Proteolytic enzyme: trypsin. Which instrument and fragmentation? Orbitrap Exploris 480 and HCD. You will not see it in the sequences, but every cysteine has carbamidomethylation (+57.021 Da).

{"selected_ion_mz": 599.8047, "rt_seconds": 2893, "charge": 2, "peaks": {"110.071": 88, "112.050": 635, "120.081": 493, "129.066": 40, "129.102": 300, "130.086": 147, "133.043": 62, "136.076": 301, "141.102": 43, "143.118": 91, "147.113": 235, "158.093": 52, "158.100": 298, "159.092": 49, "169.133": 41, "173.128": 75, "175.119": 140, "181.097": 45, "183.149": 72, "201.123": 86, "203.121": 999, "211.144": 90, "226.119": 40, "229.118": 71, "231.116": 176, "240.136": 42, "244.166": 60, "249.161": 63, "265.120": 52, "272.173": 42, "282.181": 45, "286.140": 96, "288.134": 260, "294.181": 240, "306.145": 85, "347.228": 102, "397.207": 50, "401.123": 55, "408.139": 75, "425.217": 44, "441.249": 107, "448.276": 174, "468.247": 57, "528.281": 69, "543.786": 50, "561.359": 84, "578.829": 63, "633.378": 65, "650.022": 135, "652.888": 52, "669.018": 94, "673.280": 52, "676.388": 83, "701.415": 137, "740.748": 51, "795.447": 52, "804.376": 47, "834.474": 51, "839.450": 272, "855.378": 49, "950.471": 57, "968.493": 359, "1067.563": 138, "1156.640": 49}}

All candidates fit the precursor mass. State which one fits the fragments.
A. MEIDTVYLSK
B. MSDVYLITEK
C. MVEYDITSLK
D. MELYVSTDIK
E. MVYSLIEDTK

C

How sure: 99%
Peak annotations: 147.113 = y1, 347.228 = y3, 448.276 = y4, 561.359 = y5, 676.388 = y6, 839.450 = y7, 968.493 = y8, 1067.563 = y9, 231.116 = b2, 129.102 = y1-H2O, 130.086 = y1-NH3, 203.121 = a2, 408.139 = internal EYD, 136.076 = imm Y